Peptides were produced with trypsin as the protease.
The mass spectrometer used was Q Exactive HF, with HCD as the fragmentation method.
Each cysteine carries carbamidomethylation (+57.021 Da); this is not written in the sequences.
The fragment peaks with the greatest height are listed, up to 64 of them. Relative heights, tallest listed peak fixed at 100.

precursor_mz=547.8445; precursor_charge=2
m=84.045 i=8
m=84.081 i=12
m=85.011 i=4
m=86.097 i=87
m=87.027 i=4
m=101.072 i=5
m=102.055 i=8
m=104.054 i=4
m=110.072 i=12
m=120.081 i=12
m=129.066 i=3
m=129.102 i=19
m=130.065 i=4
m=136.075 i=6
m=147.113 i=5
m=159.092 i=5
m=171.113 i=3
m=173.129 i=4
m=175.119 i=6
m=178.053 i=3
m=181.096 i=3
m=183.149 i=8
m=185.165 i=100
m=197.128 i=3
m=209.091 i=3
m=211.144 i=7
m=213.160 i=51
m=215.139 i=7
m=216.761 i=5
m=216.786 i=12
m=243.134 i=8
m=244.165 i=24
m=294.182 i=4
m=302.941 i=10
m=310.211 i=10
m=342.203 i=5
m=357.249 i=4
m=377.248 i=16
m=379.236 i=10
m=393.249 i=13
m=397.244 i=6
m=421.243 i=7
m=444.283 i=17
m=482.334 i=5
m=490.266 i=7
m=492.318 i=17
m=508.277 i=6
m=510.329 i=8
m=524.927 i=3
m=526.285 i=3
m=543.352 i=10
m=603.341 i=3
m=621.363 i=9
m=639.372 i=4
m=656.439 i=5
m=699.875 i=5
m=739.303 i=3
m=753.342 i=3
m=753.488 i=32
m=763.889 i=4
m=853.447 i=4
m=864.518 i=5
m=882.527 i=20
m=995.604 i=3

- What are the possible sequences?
  VIEPIVSIPK 0.99

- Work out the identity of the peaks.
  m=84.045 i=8 imm E-H2O
m=84.081 i=12 imm K-NH3
m=85.011 i=4 ?
m=86.097 i=87 imm L/I
m=87.027 i=4 ?
m=101.072 i=5 ?
m=102.055 i=8 imm E
m=104.054 i=4 ?
m=110.072 i=12 ?
m=120.081 i=12 ?
m=129.066 i=3 ?
m=129.102 i=19 y1-H2O
m=130.065 i=4 ?
m=136.075 i=6 ?
m=147.113 i=5 y1
m=159.092 i=5 ?
m=171.113 i=3 ?
m=173.129 i=4 ?
m=175.119 i=6 ?
m=178.053 i=3 ?
m=181.096 i=3 ?
m=183.149 i=8 PI-CO internal
m=185.165 i=100 a2
m=197.128 i=3 ?
m=209.091 i=3 ?
m=211.144 i=7 PI internal
m=213.160 i=51 b2
m=215.139 i=7 IE-CO internal
m=216.761 i=5 ?
m=216.786 i=12 ?
m=243.134 i=8 IE internal
m=244.165 i=24 y2
m=294.182 i=4 ?
m=302.941 i=10 ?
m=310.211 i=10 PIV internal
m=342.203 i=5 b3
m=357.249 i=4 y3
m=377.248 i=16 y7++
m=379.236 i=10 ?
m=393.249 i=13 ?
m=397.244 i=6 PIVS internal
m=421.243 i=7 b4-H2O
m=444.283 i=17 y4
m=482.334 i=5 ?
m=490.266 i=7 ?
m=492.318 i=17 ?
m=508.277 i=6 ?
m=510.329 i=8 PIVSI internal
m=524.927 i=3 ?
m=526.285 i=3 ?
m=543.352 i=10 y5
m=603.341 i=3 ?
m=621.363 i=9 ?
m=639.372 i=4 ?
m=656.439 i=5 y6
m=699.875 i=5 ?
m=739.303 i=3 ?
m=753.342 i=3 ?
m=753.488 i=32 y7
m=763.889 i=4 ?
m=853.447 i=4 ?
m=864.518 i=5 y8-H2O
m=882.527 i=20 y8
m=995.604 i=3 y9

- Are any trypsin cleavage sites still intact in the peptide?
  No.

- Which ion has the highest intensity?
  The signal at m/z 185.165 corresponds to a2, namely the first 2 residues (VI), charge 1+, minus CO.

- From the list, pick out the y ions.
  y1, y2, y3, y4, y5, y6, y7, y8 and y9.

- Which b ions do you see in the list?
  b2 and b3.